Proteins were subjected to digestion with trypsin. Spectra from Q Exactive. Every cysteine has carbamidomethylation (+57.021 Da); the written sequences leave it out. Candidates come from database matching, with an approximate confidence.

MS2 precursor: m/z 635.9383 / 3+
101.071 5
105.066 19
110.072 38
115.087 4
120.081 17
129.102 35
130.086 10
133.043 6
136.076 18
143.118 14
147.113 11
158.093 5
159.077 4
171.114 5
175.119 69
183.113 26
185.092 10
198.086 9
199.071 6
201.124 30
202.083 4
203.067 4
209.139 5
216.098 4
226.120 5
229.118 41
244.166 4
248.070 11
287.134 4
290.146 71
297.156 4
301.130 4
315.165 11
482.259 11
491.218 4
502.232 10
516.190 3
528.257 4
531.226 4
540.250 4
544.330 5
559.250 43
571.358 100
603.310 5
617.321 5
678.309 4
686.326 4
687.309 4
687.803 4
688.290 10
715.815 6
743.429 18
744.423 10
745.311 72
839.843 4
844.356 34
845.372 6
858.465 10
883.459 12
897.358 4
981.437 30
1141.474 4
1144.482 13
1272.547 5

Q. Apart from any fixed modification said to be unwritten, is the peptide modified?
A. Negative.

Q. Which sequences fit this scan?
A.
1. IDSCGTGAYHVGEGPDDR (confidence 99%)

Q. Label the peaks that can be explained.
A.
y7: 745.311
y2: 290.146
y1: 175.119
y5: 559.250
b2: 229.118
H immonium: 110.072
a2: 201.124
y9: 981.437
Y immonium: 136.076
internal SC: 248.070
y6: 688.290
y4: 502.232
internal GTG-H2O: 198.086
y14²⁺: 715.815
C(cam) immonium: 133.043
y12: 1272.547
y1-NH3: 158.093
internal GTGA: 287.134
internal GTG: 216.098
internal GT: 159.077
y13-H2O²⁺: 678.309
internal DS: 203.067
y13²⁺: 687.309
y9²⁺: 491.218
internal YH: 301.130

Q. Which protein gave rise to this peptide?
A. Phosphotyrosine protein phosphatase (NCU09841, Q7S0H0), residues 41 to 58.

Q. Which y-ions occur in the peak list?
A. y1, y2, y4, y5, y6, y7, y9, y12, y13 and y14.

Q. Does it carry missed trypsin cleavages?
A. None present.